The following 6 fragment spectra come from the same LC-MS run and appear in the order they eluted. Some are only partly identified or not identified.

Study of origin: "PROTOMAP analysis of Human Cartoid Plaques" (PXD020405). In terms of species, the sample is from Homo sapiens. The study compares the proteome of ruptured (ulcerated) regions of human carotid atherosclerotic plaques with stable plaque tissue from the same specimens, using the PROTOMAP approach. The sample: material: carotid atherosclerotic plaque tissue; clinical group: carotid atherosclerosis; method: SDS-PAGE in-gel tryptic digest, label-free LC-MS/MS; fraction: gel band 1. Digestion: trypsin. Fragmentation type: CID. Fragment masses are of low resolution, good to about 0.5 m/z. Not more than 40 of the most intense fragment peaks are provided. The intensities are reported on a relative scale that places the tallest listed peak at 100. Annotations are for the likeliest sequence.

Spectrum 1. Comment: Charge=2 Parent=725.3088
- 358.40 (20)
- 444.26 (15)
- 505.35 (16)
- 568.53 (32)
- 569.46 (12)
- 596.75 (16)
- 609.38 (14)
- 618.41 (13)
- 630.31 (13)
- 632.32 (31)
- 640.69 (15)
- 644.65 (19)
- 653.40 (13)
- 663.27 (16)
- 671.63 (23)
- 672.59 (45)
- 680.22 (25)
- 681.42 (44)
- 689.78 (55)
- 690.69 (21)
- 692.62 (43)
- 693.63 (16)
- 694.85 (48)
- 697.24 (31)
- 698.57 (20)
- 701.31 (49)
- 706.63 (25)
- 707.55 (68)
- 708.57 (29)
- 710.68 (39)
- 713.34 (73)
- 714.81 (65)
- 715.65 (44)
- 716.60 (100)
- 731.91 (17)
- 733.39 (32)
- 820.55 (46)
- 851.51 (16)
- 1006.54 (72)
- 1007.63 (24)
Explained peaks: 358.40: y6-H2O 2+ or y3-H2O; 444.26: b4; 505.35: y4; 596.75: y10 2+; 618.41: y5; 630.31: b6; 632.32: y11 2+; 689.78: y12 2+; 716.60: precursor-H2O 2+; 733.39: y6; 820.55: y7; 1006.54: y9; 1007.63: y9 13C
Peptide matches:
- ADAE(cam)GESDLENSR (0.60)
- ADAEGE(cam)SDLENSR (0.10)

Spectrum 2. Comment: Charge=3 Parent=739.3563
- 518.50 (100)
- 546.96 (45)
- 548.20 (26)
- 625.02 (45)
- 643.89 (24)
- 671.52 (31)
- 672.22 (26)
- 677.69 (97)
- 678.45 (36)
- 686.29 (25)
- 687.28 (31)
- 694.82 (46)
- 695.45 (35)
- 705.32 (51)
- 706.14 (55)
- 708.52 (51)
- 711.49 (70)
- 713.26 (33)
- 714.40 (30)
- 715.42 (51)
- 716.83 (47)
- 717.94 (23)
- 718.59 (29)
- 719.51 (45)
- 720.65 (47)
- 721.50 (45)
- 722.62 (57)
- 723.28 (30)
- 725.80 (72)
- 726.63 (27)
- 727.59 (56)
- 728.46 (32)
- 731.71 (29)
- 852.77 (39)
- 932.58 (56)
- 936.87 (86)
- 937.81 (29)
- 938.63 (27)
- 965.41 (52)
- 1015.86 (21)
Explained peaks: 546.96: y12 2+; 643.89: y21 3+; 671.52: y7; 852.77: y18 2+; 936.87: y20 2+; 965.41: y21 2+; 1015.86: y22 2+
Peptide matches:
- GETGPAGRP(ox)GEVGPP(ox)GPP(ox)GPAGEK (0.20)
- GETGPAGRP(ox)GEVGPPGPP(ox)GP(ox)AGEK (0.10)
- GETGPAGRP(ox)GEVGPPGP(ox)P(ox)GPAGEK (0.05)

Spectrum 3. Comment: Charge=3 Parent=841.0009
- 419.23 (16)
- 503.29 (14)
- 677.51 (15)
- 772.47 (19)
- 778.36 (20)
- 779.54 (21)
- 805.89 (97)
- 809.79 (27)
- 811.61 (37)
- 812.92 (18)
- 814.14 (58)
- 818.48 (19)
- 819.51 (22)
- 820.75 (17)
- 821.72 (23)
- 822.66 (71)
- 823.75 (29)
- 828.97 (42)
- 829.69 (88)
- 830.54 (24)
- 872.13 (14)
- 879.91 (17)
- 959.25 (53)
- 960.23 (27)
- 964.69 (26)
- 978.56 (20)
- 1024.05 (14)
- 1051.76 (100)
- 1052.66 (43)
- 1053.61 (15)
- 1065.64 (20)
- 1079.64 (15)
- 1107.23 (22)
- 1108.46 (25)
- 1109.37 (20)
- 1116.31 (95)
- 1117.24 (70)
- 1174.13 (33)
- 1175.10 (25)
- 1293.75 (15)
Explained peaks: none made
Peptide matches: unassigned

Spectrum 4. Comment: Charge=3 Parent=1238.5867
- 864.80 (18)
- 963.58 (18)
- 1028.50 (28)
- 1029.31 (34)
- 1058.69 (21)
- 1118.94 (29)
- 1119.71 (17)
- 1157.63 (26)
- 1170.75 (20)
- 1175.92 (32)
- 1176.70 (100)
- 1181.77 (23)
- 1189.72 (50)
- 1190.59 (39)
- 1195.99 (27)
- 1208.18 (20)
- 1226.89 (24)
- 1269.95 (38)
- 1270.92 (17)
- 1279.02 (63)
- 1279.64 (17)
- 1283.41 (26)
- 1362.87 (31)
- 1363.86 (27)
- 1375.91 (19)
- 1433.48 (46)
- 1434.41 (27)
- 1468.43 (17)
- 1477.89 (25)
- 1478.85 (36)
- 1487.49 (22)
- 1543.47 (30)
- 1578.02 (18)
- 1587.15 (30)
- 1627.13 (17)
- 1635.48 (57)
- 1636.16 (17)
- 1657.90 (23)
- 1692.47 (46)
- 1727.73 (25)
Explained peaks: 864.80: y15 2+; 963.58: y8; 1028.50: b9; 1029.31: y18 2+; 1058.69: y27 3+; 1118.94: b19 2+; 1157.63: b10; 1176.70: b20 2+; 1279.02: y22 2+; 1362.87: y12; 1363.86: y12 13C; 1433.48: b25 2+; 1477.89: y13; 1578.02: b27 2+; 1587.15: y27 2+; 1635.48: b28 2+; 1657.90: b14; 1727.73: y15 or b30 2+
Peptide matches:
- VAQLEAQC(cam)QEPC(cam)KDTVQ(deam)IHDITGKDC(cam)QDIANK (0.40)
- VAQLEAQC(cam)QEPC(cam)KDTVQIHDITGKDC(cam)QDIANK with an M+1 precursor (0.20)
- VAQLEAQC(cam)QEPC(cam)KDTVQIHDITGKDC(cam)Q(deam)DIANK (0.05)
- VAQLEAQC(cam)QEPC(cam)KDTVQIHDITGKDC(cam)QDIAN(deam)K (0.05)

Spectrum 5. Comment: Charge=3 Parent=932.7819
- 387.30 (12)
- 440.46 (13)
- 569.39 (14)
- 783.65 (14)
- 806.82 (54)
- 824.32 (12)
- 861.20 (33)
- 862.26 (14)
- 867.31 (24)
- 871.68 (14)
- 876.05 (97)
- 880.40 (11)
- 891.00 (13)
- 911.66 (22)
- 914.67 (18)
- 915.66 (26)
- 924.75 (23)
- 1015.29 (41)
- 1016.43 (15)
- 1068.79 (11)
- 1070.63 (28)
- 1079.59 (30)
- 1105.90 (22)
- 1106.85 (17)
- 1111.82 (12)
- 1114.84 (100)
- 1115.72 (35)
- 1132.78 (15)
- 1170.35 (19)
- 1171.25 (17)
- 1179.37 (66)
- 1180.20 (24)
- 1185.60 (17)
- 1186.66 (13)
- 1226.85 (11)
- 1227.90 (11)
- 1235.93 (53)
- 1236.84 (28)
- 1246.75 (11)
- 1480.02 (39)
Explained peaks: 440.46: b4; 569.39: b5; 783.65: y7; 806.82: y14 2+; 824.32: y21 3+; 911.66: y8; 1015.29: y17 2+; 1111.82: y10; 1114.84: y19 2+; 1132.78: b19 2+; 1179.37: y20 2+; 1185.60: b10; 1186.66: b10 13C; 1226.85: y11 or y21-H2O 2+; 1235.93: y21 2+; 1246.75: b21 2+
Peptide matches:
- (fo)-VAQLEAQC(cam)QEPC(cam)KDTVQIHDITGK (0.35)

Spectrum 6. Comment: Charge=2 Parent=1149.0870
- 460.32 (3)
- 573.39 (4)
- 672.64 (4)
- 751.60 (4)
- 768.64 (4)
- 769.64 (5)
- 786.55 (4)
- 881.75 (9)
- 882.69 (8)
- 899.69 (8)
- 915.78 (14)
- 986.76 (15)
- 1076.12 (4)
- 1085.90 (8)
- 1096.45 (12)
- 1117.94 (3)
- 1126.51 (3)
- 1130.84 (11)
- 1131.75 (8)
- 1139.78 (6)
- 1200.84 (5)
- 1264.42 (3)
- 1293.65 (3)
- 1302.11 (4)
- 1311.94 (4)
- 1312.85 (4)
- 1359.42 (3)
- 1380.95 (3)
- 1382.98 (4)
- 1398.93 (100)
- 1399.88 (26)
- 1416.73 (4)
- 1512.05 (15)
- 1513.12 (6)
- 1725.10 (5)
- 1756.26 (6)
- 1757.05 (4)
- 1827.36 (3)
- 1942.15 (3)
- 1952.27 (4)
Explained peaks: 672.64: y5; 768.64: b8-H2O; 769.64: b8-NH3; 786.55: b8; 881.75: b9-H2O; 899.69: b9; 915.78: y8; 986.76: y9; 1085.90: y10; 1200.84: y11; 1311.94: b13; 1312.85: b13 13C; 1380.95: y13-H2O; 1382.98: b14; 1398.93: y13; 1399.88: y13 13C; 1512.05: y14; 1513.12: y14 13C; 1725.10: b18; 1756.26: y16
Peptide matches:
- TAAINADELPTDVAGGEVLLD(cam)R (0.70)